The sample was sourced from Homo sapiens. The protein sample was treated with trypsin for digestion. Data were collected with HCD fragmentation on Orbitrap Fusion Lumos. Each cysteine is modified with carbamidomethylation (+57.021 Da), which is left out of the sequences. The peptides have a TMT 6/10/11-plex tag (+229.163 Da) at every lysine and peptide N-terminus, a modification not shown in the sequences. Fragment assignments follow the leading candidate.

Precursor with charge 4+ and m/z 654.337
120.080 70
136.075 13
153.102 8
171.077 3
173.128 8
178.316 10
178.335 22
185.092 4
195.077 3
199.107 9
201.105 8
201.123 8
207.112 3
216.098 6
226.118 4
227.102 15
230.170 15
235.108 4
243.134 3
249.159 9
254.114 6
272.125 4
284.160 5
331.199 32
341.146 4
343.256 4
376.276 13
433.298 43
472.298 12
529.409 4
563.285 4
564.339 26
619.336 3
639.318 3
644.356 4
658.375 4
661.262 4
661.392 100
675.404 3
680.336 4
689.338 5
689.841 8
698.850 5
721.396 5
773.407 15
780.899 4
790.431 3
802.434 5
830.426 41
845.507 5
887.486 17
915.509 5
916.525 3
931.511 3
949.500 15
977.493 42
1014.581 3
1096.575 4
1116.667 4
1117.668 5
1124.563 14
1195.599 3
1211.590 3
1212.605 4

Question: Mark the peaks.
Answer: 120.080 imm. F, 173.128 internal TV-CO, 199.107 internal PE-CO, 201.123 internal TV, 207.112 internal FS-CO, 216.098 internal TN, 227.102 internal PE, 230.170 cleaved tag, 235.108 internal FS, 331.199 y4++, 341.146 internal NPE, 343.256 b1, 376.276 y1, 433.298 y2, 472.298 b2, 564.339 y3, 658.375 b3, 661.392 y4, 773.407 b4, 790.431 y5, 802.434 a5, 830.426 b5, 887.486 y6, 949.500 a6, 977.493 b6, 1096.575 a7, 1124.563 b7, 1211.590 b8

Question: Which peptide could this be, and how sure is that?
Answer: LEWDGFFSTTVTNPEPMGK, probability 99%

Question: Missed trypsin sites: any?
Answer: Count: 0.